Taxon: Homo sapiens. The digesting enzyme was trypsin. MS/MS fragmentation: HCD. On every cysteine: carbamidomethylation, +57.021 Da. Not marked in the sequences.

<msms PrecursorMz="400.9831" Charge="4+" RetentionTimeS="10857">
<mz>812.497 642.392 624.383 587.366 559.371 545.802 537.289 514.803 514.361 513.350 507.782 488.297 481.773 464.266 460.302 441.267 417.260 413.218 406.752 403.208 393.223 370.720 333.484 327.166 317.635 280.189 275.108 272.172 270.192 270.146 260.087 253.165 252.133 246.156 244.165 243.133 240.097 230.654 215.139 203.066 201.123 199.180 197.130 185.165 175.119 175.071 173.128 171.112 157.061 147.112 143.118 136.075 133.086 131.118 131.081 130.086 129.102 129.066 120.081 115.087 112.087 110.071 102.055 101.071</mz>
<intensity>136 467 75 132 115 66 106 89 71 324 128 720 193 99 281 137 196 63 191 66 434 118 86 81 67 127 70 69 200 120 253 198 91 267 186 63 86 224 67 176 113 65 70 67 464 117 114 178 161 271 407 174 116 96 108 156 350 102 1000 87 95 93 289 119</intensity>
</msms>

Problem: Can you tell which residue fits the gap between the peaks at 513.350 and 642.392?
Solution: Gap of 129.042 observed, consistent with residue mass 129.043 for glutamate (E).

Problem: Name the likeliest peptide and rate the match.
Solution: IRFAVSDGLELRPK
How sure: 0.99
Not ruled out: none in contention

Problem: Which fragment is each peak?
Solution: [(102.06, "Imm-E"), (112.09, "Imm-R-NH3"), (120.08, "Imm-F"), (129.10, "y1-H2O"), (130.09, "y1-NH3"), (147.11, "y1"), (244.17, "y2"), (253.17, "b2-NH3"), (260.09, "int SDG"), (270.19, "b2"), (406.75, "y7²⁺"), (417.26, "b3"), (460.30, "a4"), (464.27, "y8²⁺"), (488.30, "b4"), (507.78, "y9²⁺"), (513.35, "y4"), (559.37, "a5"), (587.37, "b5"), (624.38, "y5-H2O"), (642.39, "y5"), (812.50, "y7")]